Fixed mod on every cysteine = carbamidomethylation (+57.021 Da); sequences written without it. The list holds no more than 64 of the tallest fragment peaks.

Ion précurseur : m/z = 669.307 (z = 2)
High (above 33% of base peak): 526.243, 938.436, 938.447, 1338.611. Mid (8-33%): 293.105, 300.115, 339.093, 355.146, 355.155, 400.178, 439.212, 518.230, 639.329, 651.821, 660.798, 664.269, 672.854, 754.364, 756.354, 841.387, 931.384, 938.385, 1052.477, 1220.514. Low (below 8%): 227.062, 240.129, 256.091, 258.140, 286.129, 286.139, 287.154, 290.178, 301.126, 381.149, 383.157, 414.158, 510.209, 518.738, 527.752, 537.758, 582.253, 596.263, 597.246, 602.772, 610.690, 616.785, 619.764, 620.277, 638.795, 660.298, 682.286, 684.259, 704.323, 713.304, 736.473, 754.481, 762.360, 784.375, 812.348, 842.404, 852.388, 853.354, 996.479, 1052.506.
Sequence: VGENPSDISYEK [firm, 99%]
Share of listed intensity explained: 48% | Backbone bonds with an ion: 8 of 11 | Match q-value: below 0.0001 | Observed mass: 1336.599 Da | Order not shown by the fragments: G2-E3, Y10-K12
Fragment assignments: {"a3": 258.140, "b3": 286.139, "PSD internal": 300.115, "b4-NH3": 383.157, "b4": 400.178, "NPSD internal": 414.158, "y3": 439.212, "y9-NH3²⁺": 518.230, "y4": 526.243, "y10-H2O²⁺": 582.253, "y11²⁺": 619.764, "y5": 639.329, "parent-H2O²⁺": 660.298, "parent-NH3²⁺": 660.798, "y6": 754.364, "y7": 841.387, "y8": 938.447, "y9": 1052.477, "y11-H2O": 1220.514}

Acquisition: The proteins underwent trypsin digestion.